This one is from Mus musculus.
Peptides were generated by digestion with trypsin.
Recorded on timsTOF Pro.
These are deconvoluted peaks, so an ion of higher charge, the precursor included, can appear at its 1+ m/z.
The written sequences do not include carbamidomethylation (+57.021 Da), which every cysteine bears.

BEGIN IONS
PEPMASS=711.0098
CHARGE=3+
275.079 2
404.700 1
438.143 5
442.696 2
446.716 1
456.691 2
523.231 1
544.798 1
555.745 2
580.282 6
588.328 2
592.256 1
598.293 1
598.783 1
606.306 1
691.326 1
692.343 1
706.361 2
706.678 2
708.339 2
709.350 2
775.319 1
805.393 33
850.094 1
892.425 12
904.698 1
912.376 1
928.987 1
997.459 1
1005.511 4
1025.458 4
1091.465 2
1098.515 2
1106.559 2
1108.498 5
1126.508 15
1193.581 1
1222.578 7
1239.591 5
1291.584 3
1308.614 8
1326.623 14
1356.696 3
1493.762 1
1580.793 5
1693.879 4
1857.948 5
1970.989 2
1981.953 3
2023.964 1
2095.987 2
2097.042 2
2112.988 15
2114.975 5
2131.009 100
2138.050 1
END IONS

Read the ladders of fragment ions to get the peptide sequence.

The neutral mass of the precursor (m/z 711.0098, 3+) is 2130.008 Da.

y series read C-terminus first; origin at water plus a proton (19.018):
y ion 580.282: +561.264 = a stretch that the mass alone does not identify
y ion 708.339: +128.057 = Q
y ion 805.393: +97.054 = P
y ion 892.425: +87.032 = S
y ion 1005.511: +113.086 = L/I
y ion 1106.559: +101.048 = T
y ion 1356.696: +250.137 = tentatively H + L/I, order unknown
y ion 1493.762: +137.066 = H
y ion 1580.793: +87.031 = S
y ion 1693.879: +113.086 = L/I
y ion 1970.989: +277.110 = tentatively N + Y, order unknown
Last y ion to whole peptide (MH+): 160.03 = C(+57.02)

Start at 1.007 (a proton) and follow the b series from the N-terminus:
b2 275.079: +274.072 = tentatively C(+57.02) + N, order unknown
b3 438.143: +163.064 = Y
b ion 775.319: +337.176 = a stretch that the mass alone does not identify
b ion 912.376: +137.057 = H
b ion 1025.458: +113.082 = L/I
b ion 1126.508: +101.050 = T
b ion 1239.591: +113.083 = L/I
b ion 1326.623: +87.032 = S

Across the two ladders, b 275.079 to the complement of y 1970.989: 114.05 = N

These steps get as far as CNYLSHHLTLSPQ<gap 561.264>, leaving the gaps open. Mass does not tell L from I, so L stands for either.

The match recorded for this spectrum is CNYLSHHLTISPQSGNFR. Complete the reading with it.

SGNFR weighs 561.266, for the gap of 561.264.
Peptide mass: 2130.007 Da (calculated).

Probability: 99%
Interpreted peaks: 580.282: y5, 708.339: y6, 805.393: y7, 892.425: y8, 446.716: y8(2+), 1005.511: y9, 1106.559: y10, 1356.696: y12, 1493.762: y13, 1580.793: y14, 1693.879: y15, 1970.989: y17, 275.079: b2, 438.143: b3, 775.319: b6, 912.376: b7, 456.691: b7(2+), 1025.458: b8, 1126.508: b9, 1239.591: b10, 1326.623: b11, 1108.498: b9-H2O, 1222.578: b10-NH3, 1308.614: b11-H2O, 997.459: a8, 1098.515: a9, 2131.009: parent